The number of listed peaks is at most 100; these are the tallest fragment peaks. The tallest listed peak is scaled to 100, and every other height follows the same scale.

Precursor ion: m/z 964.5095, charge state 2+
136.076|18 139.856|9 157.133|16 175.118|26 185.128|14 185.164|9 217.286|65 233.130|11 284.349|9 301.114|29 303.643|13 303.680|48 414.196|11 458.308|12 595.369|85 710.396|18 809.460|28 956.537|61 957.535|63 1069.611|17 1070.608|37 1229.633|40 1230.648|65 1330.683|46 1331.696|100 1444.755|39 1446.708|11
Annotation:
175.118 → y1 +R
458.308 → y4 +GLL
595.369 → y5 +H
710.396 → y6 +D
809.460 → y7 +V
956.537 → y8 +F
1069.611 → y9 +I
1229.633 → y10 +C[+57.0215]
1330.683 → y11 +T
185.128 → b2 +AI
157.133 → a2
301.114 → int GDQ
414.196 → int IGDQ
957.535 → y8 13C
ID: AIGDQLTC[+57.0215]IFVDHGLLR - 99%
Formula: C85H138N24O25S
Calculated monoisotopic mass: 1926.9986 Da
Precursor error: +3.0 ppm
Bond coverage: 10 of 16
From protein: GMP synthase [glutamine-hydrolyzing] (guaA, Q8DU81)
Location: 245-261
Species: Streptococcus mutans

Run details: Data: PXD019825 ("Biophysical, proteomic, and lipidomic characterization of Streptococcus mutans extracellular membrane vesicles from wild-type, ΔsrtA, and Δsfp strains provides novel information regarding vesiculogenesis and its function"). Sampled organism(s): Streptococcus mutans serotype C. Sample details: material: cytoplasmic membrane; medium: Terleckyj defined medium; genotype: wild type. The peptides result from digestion with trypsin. What were the spectra measured on? Q Exactive HF.